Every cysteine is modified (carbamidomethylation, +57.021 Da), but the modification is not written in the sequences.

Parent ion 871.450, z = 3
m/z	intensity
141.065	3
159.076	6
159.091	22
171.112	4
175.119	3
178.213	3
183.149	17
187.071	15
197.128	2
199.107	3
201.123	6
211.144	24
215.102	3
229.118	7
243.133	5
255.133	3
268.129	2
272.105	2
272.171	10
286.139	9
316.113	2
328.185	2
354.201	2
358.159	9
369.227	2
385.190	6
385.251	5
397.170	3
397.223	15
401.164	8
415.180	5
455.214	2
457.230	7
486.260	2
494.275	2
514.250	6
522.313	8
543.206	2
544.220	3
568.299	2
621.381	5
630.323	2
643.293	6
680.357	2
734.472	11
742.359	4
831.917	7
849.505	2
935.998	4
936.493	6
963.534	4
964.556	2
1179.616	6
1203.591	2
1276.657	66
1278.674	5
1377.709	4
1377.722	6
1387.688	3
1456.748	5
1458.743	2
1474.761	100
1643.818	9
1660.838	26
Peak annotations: {"175.119": "y1", "272.171": "y2", "385.251": "y3", "522.313": "y4", "621.381": "y5", "734.472": "y6", "963.534": "y8", "1179.616": "y10", "1276.657": "y11", "1377.709": "y12", "1474.761": "y13", "1660.838": "y14", "935.998": "y16²⁺", "187.071": "b2", "286.139": "b3", "401.164": "b4", "514.250": "b5", "643.293": "b6", "742.359": "b7", "630.323": "y11-NH3²⁺", "680.357": "y12-H2O²⁺", "1456.748": "y13-H2O", "1643.818": "y14-NH3", "268.129": "b3-H2O", "159.076": "a2", "171.112": "internal-PT-CO", "183.149": "internal-PL-CO", "197.128": "internal-VP", "199.107": "internal-PT", "201.123": "internal-EV-CO", "211.144": "internal-PL", "215.102": "internal-VD", "229.118": "internal-EV", "243.133": "internal-LE", "328.185": "internal-VDL", "358.159": "internal-DLE", "397.223": "internal-PLW", "415.180": "internal-TPSE", "457.230": "internal-EVDL", "494.275": "internal-PLWP", "543.206": "internal-PSEND", "159.091": "W immonium", "936.493": "y16²⁺ M+1"}
Candidate sequences: {"GEVDLEVPLWPTPSENDIVHLPR": 0.99}
Formula: C118H182N30O37
Monoisotopic mass: 2611.3282 Da
Intensity explained: 88%
Bonds covered: 18 of 22
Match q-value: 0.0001
Measured neutral mass: 2611.328 Da

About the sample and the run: Digestion enzyme: trypsin. The data come from Orbitrap Fusion Lumos.